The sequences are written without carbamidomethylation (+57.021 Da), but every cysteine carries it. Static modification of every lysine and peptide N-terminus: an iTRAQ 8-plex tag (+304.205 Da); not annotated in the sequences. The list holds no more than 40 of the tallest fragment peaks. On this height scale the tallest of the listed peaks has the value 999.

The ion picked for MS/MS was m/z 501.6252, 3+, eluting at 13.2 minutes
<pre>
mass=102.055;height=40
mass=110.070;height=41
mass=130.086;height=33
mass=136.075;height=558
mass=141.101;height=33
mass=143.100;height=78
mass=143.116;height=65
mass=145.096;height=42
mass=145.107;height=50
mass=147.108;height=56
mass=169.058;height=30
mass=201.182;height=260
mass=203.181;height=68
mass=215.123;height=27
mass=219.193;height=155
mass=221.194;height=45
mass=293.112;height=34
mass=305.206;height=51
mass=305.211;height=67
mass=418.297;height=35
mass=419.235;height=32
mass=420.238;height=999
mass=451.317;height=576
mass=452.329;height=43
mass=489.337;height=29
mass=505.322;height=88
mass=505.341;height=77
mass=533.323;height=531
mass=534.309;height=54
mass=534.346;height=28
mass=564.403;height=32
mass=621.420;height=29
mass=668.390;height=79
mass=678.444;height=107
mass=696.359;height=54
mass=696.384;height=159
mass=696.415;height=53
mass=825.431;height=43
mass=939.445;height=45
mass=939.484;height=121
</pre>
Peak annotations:
102.06	immonium E
136.08	immonium Y
293.11	int. YE
305.21	whole tag
420.24	b1
451.32	y1
505.32	a2
533.32	b2
564.40	y2
621.42	y3
668.39	a3
678.44	y4
696.38	b3
825.43	b4
Likeliest peptide: DLYEGGIK
Probability: 99%
Modified residues: only the fixed ones | Intensity explained: 68% | Neutral mass: 1501.854 Da

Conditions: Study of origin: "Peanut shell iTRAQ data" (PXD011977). Sample: Arachis hypogaea. Recorded for this sample: run type: fraction series; material: shell; extract: high-pH reversed-phase peptide fraction; itraq channels: mixed treatment conditions. The peptides come from proteins digested with trypsin. The mass spectrometer was TripleTOF 5600.